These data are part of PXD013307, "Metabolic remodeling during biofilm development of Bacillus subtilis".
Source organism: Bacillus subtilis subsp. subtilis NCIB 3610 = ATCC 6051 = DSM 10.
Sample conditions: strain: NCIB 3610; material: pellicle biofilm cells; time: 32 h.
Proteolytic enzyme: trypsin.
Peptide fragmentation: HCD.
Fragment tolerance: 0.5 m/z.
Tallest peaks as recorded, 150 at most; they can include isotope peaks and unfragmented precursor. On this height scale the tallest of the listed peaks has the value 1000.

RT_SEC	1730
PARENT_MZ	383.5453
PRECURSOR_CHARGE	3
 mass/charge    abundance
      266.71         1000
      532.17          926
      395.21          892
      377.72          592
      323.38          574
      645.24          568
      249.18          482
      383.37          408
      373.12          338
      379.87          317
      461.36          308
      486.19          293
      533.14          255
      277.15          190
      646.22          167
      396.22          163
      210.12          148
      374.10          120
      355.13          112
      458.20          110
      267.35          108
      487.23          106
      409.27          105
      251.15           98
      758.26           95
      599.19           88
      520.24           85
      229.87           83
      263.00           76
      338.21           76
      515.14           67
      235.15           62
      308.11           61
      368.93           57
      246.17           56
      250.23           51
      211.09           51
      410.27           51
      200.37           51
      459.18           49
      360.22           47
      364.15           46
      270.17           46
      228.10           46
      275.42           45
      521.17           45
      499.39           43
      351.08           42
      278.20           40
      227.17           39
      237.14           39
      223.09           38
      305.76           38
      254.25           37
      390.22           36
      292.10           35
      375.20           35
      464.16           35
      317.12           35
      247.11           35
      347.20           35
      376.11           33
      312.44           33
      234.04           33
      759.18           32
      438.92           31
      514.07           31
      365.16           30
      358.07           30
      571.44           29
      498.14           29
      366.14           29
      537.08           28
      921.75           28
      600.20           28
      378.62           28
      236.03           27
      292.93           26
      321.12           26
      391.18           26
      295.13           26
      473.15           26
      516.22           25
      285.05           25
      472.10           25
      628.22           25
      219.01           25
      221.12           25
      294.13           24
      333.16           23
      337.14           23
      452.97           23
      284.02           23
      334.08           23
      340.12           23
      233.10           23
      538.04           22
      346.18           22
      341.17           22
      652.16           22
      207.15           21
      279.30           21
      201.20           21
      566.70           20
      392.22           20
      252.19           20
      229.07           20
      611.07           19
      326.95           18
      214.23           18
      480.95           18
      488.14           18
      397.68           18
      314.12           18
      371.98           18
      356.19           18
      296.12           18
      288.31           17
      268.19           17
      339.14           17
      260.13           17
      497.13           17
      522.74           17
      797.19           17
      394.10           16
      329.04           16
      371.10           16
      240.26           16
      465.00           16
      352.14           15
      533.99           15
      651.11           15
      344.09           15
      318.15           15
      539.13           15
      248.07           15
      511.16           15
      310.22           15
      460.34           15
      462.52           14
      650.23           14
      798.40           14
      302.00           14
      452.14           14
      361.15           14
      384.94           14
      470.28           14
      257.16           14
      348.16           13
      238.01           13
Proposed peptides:
1. QVYIIHGYR | 99%
Modified residues: none
Error: +0.2 ppm
Share of listed intensity explained: 52%
Bonds covered: 5 of 8
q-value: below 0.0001
Protein: Putative hydrolase YdeN (ydeN, P96671)
Measured neutral mass: 1147.614 Da
Peaks accounted for: 210.12: b2-H2O, 228.10: b2, 266.71: y4(2+), 323.38: y5(2+), 373.12: b3-H2O, 379.87: y6(2+), 395.21: y3, 396.22: y3 13C, 461.36: y7(2+), 486.19: b4-H2O, 487.23: b4-H2O 13C, 532.17: y4, 533.14: y4 13C, 599.19: b5-H2O, 600.20: b5-H2O 13C, 645.24: y5, 646.22: y5 13C, 758.26: y6, 759.18: y6 13C